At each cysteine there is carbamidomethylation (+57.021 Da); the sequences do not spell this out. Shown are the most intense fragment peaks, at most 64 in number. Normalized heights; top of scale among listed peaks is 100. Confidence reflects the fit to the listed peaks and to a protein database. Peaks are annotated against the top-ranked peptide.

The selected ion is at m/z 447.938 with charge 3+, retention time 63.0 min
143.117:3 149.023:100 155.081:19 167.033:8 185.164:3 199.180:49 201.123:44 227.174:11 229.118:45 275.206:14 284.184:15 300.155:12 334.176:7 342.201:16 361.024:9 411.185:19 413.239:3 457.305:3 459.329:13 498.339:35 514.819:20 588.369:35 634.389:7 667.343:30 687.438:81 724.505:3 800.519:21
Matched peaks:
| m/z | ion |
|---|---|
| 275.206 | y2 +KK |
| 459.329 | y4 +AI |
| 588.369 | y5 +E |
| 687.438 | y6 +V |
| 800.519 | y7 +I |
| 457.305 | y8++ +L |
| 514.819 | y9++ +D |
| 411.185 | b4-H2O |
| 300.155 | internal ALD |
| 342.201 | internal LDL |
| 413.239 | internal ALDL |
Hits:
1. EALDLIVEAIKK (99%)
Modified residues: none
Molecular formula: C61H108N14O19
Calculated monoisotopic mass: 1340.7915 Da
Share of listed intensity explained: 38%
Bonds covered: 7 of 11
Measured neutral mass: 1340.792 Da
Order taken from the database: E1-L3, A9-I10

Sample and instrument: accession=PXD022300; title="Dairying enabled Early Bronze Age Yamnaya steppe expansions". Ancient dental calculus from individuals of the western Eurasian steppe, from the Eneolithic to the Late Bronze Age, was analysed by shotgun palaeoproteomics. The aim was to detect dietary milk proteins and their animal source, and to test whether dairying began at the start of the Early Bronze Age. Each run is one individual's calculus extract. Conditions of this sample: organism: Homo sapiens; material: dental calculus (ancient). Peptides were produced with trypsin as the protease. Run on Q Exactive HF.